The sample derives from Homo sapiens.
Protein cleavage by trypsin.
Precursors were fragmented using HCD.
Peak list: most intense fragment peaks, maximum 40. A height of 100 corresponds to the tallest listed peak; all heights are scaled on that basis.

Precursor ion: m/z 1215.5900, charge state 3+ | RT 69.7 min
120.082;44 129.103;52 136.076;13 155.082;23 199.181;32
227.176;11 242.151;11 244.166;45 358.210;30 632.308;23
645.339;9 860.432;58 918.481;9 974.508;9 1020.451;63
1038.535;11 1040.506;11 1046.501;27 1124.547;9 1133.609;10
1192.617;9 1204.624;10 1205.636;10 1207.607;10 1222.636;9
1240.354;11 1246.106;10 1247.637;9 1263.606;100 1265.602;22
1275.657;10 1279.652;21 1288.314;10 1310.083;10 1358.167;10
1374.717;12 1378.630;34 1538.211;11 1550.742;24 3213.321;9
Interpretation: LQKISEEYNVAVFVTNQMTADPGATMTFQADPK, good
Modifications: none; Theoretical neutral mass: 3643.7538 Da; Precursor error: -1.6 ppm; Share of listed intensity explained: 48%; Bond coverage: 9 of 32; Protein's organism: Homo sapiens; Measured neutral mass: 3643.748 Da; Residues whose order the peaks leave open: L1-Q2, K3-S5, E6-V10, F13-N16, Q17-A20, P22-D31, P32-K33
Peaks accounted for: 1263.61 (y12), 129.10 (y1-H2O), 244.17 (y2), 120.08 (imm F), 1378.63 (y13), 632.31 (y12++), 155.08 (int(PG)), 136.08 (imm Y), 1374.72 (b12), 1538.21 (y28++), 242.15 (b2), 1205.64 (b10 isotope), 1204.62 (b10), 1275.66 (b11), 918.48 (b16++)